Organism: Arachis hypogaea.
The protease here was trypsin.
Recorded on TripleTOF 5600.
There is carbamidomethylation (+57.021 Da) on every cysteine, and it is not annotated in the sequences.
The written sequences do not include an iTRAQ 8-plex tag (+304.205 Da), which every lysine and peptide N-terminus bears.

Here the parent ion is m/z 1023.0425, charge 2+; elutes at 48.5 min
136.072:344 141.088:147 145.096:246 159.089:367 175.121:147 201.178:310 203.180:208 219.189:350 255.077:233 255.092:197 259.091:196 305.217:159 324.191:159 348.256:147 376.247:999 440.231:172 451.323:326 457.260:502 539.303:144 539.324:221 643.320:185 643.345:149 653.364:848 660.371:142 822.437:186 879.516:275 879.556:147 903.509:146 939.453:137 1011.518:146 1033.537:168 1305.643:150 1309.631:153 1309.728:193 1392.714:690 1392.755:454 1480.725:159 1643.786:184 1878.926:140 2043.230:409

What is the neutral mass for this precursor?
Taking the proton mass 1.00728 off the m/z and then multiplying by 2 gives 2044.070 Da.

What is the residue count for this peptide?
The peptide is 14 residues long.

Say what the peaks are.
175.121 is y1 +R, 457.260 is y4 +PNA, 643.320 is y5 +W, 1392.714 is y11, 376.247 is b1 +A, 539.303 is b2 +Y, 653.364 is b3 +N, 1011.518 is b6 +PNF, 440.231 is y4-NH3, 348.256 is a1, 159.089 is imm W

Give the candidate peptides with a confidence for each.
AYNPNFMFLWPNAR, near certain, 99%

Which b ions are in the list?
b1, b2, b3 and b6.